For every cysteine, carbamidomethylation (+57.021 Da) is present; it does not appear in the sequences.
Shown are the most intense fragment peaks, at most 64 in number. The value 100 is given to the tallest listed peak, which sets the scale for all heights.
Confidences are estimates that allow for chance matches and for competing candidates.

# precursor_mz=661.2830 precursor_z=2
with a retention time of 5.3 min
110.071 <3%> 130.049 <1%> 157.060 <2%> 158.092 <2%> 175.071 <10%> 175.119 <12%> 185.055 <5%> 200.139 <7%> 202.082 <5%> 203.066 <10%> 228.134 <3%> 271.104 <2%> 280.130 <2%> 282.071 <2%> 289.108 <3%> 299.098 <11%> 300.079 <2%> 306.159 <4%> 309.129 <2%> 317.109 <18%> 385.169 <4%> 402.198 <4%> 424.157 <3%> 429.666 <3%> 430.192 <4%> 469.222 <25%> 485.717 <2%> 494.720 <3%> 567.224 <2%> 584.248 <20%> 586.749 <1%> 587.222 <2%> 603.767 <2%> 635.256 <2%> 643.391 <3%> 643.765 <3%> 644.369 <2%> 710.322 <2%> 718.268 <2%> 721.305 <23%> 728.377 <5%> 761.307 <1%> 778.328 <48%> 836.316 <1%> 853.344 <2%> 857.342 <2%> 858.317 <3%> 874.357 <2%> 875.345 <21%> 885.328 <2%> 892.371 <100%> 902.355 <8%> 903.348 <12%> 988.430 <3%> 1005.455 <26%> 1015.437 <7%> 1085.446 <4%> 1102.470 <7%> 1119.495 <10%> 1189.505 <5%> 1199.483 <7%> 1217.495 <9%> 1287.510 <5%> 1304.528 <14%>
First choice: DSNINGHDYMR [99%]
PTMs: none | Chemical formula: C53H80N18O20S | Intensity explained: 78% | Bond coverage: 10 of 10 | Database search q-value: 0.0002 | Neutral mass: 1320.551 Da | Order not shown by the fragments: none
Ions assigned:
immonium H 110.071
y1-NH3 158.092
a2 175.071
y1 175.119
b2-H2O 185.055
internal-NI-CO 200.139
internal-SN 202.082
b2 203.066
internal-NI 228.134
b3-H2O 299.098
b3-NH3 300.079
y2 306.159
internal-NGH 309.129
b3 317.109
a4 402.198
internal-NGHD 424.157
b4 430.192
y3 469.222
y8-NH3^2 494.720
y4-NH3 567.224
y4 584.248
y10^2 603.767
y5 721.305
y6-NH3 761.307
y6 778.328
b8-NH3 836.316
b8 853.344
y7-H2O 874.357
y7-NH3 875.345
y7 892.371
y8-NH3 988.430
y8 1005.455
y9-NH3 1102.470
y9 1119.495
y10-NH3 1189.505

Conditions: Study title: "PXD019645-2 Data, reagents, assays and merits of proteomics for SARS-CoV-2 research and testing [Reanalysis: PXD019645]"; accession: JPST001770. The protease here was trypsin. These spectra were measured on Orbitrap Fusion Lumos.